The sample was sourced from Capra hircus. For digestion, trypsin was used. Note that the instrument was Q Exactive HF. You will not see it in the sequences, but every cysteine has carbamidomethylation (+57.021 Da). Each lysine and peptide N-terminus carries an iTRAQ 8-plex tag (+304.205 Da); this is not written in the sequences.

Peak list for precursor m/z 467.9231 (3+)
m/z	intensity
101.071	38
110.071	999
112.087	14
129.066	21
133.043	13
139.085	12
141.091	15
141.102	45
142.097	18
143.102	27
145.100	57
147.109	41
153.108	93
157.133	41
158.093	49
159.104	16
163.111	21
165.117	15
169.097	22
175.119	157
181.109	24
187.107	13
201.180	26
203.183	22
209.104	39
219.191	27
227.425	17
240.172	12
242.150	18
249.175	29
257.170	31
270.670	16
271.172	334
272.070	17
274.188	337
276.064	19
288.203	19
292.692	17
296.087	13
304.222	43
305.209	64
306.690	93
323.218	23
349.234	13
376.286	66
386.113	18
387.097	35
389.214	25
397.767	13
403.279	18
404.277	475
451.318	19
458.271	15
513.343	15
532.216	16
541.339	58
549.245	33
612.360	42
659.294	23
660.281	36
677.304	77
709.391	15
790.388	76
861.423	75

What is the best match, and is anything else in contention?
VHAIQCDVR
Probability: 0.99

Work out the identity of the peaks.
110.071: imm(H)
404.277: b1
274.188: y2
271.172: b2²⁺
175.119: y1
306.690: b3²⁺
677.304: y5
790.388: y6
861.423: y7
376.286: a1
541.339: b2
158.093: y1-NH3
209.104: internal HA
101.071: imm(Q)
660.281: y5-NH3
549.245: y4
389.214: y3
181.109: internal HA-CO
659.294: y5-H2O
276.064: internal CD
242.150: internal IQ
532.216: y4-NH3
513.343: a2
112.087: imm(R-NH3)
133.043: imm(C(cam))

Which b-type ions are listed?
b1, b2 and b3.